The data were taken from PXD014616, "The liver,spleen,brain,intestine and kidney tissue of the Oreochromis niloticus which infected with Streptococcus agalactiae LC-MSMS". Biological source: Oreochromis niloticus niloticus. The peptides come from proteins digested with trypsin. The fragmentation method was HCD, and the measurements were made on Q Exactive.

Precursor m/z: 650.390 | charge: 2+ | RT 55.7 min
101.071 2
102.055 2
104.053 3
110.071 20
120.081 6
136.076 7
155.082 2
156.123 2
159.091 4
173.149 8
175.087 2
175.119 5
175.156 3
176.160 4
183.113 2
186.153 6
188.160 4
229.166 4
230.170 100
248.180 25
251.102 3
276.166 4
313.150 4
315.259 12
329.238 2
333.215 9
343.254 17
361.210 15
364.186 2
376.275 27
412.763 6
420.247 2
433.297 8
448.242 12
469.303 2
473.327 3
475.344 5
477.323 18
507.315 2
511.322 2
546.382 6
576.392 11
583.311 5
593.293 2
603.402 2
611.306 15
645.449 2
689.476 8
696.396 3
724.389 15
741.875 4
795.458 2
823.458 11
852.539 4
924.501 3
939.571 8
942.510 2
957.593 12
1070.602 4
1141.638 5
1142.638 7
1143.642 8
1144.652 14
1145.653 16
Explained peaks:
376.275	y1 +K(tmt)
477.323	y2 +T
576.392	y3 +V
689.476	y4 +L
852.539	y5 +Y
939.571	y6 +S
361.210	b1 +(tmt)-M
448.242	b2 +S
611.306	b3 +Y
724.389	b4 +L
823.458	b5 +V
924.501	b6 +T
593.293	b3-H2O
333.215	a1
420.247	a2
583.311	a3
696.396	a4
795.458	a5
364.186	int SYL
104.053	imm(M)
136.076	imm(Y)
230.170	cleaved tag
Best match: (tmt)-MSYLVTK(tmt)
Assignment confidence: 0.99
Other candidates: none in contention
Modified residues: a TMT 6/10/11-plex tag on the N-terminus and a TMT 6/10/11-plex tag on K7; Chemical formula: C54[13C]8H104N10[15N]2O15S; Calculated mass: 1298.7674 Da; Matched intensity: 53%; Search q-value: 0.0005; Measured neutral mass: 1298.765 Da